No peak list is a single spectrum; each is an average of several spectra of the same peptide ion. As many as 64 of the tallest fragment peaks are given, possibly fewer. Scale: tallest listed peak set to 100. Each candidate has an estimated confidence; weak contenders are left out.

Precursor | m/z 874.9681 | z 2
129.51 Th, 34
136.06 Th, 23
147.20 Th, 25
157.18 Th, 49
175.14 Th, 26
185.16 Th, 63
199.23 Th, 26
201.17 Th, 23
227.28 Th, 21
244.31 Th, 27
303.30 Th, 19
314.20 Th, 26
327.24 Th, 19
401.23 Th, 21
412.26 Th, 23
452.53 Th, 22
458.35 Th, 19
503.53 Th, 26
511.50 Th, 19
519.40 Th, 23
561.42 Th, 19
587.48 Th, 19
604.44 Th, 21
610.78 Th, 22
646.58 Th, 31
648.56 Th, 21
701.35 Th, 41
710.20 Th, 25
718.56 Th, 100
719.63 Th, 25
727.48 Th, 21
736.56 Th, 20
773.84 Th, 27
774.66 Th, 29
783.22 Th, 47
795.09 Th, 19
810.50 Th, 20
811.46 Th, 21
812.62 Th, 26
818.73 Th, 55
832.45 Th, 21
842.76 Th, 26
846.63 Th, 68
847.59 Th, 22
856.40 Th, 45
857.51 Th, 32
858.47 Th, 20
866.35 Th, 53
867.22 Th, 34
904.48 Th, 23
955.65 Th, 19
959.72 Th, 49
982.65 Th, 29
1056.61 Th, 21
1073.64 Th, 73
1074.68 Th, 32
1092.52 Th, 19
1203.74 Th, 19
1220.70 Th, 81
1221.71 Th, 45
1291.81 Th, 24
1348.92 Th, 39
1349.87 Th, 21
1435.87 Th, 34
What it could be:
#1 LAESGAFNLQNTISRK (prob. 0.99)
Formula: C75H125N23O25
Backbone bonds with an ion: 14 of 15
Interpreted peaks:
147.20: y1
303.30: y2
503.53: y4
604.44: y5
718.56: y6
846.63: y7
959.72: y8
1073.64: y9
1220.70: y10
1291.81: y11
646.58: y11++
1348.92: y12
1435.87: y13
783.22: y14++
818.73: y15++
185.16: b2
314.20: b3
401.23: b4
458.35: b5
587.48: y5-NH3
1056.61: y9-NH3
1203.74: y10-NH3
511.50: b6-H2O
157.18: a2
648.56: a7
866.35: prec-H2O++
719.63: y6 13C
847.59: y7 13C
1074.68: y9 13C
1221.71: y10 13C
1349.87: y12 13C

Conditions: organism=Zea mays. Precursor fragmentation: HCD. Fragments were measured at unit resolution, so match them within 0.5 m/z.